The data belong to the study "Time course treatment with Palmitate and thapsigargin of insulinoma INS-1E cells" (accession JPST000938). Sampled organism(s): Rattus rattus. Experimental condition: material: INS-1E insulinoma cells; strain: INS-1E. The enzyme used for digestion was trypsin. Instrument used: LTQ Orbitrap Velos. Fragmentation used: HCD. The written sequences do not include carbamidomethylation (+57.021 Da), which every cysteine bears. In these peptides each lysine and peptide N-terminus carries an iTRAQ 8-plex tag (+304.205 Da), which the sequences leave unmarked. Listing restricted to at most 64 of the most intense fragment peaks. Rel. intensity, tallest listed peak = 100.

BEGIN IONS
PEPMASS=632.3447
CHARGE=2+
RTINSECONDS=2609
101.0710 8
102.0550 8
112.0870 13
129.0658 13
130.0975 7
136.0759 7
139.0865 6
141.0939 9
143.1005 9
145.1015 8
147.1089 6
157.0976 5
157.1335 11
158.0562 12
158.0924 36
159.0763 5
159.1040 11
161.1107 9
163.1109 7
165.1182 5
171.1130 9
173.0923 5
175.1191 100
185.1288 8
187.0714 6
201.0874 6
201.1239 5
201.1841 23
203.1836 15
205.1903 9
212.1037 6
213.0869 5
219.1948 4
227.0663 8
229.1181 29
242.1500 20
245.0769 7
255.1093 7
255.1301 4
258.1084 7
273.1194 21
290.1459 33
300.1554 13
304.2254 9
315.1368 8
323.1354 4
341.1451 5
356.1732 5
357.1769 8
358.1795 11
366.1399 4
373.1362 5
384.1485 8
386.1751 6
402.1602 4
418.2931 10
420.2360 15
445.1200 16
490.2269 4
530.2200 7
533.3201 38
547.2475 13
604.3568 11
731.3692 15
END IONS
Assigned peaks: y1 = 175.1191; y2 = 290.1459; y4 = 490.2269; y5 = 547.2475; y7 = 731.3692; b1 = 418.2931; b2 = 533.3201; b3 = 604.3568; y1-NH3 = 158.0924; y2-NH3 = 273.1194; y3-NH3 = 402.1602; y5-NH3 = 530.2200; ALG internal = 242.1500; GAE internal = 258.1084; DAL internal = 300.1554; DALG internal = 357.1769; GAED internal = 373.1362; E immonium = 102.0550; R-NH3 immonium = 112.0870
Interpretation: LDALGAEDR
Certainty: confident
Modifications: only the fixed ones | Share of listed intensity explained: 49% | Bonds covered: 7 of 8 | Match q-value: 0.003 | Protein match: ADP-sugar pyrophosphatase (Nudt5, Q6AY63) | Residues: 182-190